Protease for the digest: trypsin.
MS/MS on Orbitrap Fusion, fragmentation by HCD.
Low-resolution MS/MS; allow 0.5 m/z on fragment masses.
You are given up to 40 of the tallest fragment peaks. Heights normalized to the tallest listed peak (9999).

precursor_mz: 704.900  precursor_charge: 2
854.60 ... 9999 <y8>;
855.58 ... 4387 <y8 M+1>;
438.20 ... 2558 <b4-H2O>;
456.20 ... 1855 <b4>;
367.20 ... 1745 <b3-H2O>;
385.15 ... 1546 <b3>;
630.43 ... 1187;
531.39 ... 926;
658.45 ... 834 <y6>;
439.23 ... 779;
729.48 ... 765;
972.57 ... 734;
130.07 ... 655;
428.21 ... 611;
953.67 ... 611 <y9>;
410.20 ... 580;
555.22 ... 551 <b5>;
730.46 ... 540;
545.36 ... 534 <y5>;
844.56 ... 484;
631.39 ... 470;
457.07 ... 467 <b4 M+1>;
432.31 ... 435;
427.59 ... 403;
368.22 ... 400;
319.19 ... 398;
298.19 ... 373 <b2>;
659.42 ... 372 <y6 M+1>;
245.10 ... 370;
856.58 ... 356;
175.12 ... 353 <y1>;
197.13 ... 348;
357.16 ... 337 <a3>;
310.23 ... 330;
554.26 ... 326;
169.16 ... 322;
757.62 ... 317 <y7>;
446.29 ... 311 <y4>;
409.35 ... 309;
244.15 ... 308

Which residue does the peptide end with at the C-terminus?
Arginine [R].

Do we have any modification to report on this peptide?
Modified: yes (cyclisation to pyroglutamate on the N-terminus).

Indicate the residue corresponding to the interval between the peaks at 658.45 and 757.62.
Measured gap 99.17 versus residue mass 99.07: a match to valine (V).

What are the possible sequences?
1. (pyro)-QWSAVPVIVLSAR (confidence 99%)